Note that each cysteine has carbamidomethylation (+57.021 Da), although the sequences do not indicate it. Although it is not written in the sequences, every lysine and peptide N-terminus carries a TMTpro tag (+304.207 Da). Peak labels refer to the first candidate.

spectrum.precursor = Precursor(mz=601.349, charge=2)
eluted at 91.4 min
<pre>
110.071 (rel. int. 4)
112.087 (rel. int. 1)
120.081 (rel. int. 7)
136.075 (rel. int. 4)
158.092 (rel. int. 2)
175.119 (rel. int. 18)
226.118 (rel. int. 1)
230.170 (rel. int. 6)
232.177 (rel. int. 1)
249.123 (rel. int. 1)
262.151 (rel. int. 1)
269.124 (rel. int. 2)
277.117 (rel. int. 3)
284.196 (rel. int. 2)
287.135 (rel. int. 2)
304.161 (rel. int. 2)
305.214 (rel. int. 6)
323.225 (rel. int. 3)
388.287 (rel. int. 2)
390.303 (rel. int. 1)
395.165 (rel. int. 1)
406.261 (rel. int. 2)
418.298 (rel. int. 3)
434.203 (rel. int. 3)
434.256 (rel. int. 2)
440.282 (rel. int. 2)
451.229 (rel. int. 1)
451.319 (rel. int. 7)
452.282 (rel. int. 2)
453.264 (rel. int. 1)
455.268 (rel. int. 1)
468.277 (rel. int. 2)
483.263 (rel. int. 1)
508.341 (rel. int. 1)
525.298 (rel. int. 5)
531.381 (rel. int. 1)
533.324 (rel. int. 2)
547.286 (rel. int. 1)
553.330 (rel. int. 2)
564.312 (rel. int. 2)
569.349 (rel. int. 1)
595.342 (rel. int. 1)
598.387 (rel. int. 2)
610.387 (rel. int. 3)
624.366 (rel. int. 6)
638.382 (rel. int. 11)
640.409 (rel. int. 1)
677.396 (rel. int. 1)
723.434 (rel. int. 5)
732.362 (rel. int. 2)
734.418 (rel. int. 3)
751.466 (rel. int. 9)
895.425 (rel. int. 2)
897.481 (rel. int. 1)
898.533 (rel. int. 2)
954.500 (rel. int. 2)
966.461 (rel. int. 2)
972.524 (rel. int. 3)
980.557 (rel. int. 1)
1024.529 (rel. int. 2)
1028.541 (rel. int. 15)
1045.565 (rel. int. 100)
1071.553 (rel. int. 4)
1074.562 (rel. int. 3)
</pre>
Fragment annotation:
y1+: 175.119
y2+: 304.161
y3+: 451.229
y4+: 564.312
y5+: 677.396
y6+: 734.418
b1+: 468.277
b2+: 525.298
b3+: 638.382
b4+: 751.466
b5+: 898.533
y1-NH3+: 158.092
y2-NH3+: 287.135
y3-NH3+: 434.203
y4-NH3+: 547.286
a1+: 440.282
a3+: 610.387
internal-GLL: 284.196
imm R-NH3: 112.087
imm F: 120.081
imm Y: 136.075
whole tag: 305.214
ID: YGLLFER
Est. probability: 0.99
Formula: C51[13C]7H89N11[15N]2O14
Monoisotopic mass: 1200.6827 Da
Matched intensity: 30%
Cleavages seen: 6 of 6
Taxon: Mus musculus
Neutral mass: 1200.683 Da
Order not shown by the fragments: none

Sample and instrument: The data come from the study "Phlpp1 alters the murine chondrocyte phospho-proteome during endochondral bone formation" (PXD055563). In terms of species, the sample is from Mus musculus. The sample: material: chondrocytes; extract: total protein (unenriched); fraction: 01. Proteins were cut into peptides with trypsin. Spectrometer: Orbitrap Fusion Lumos.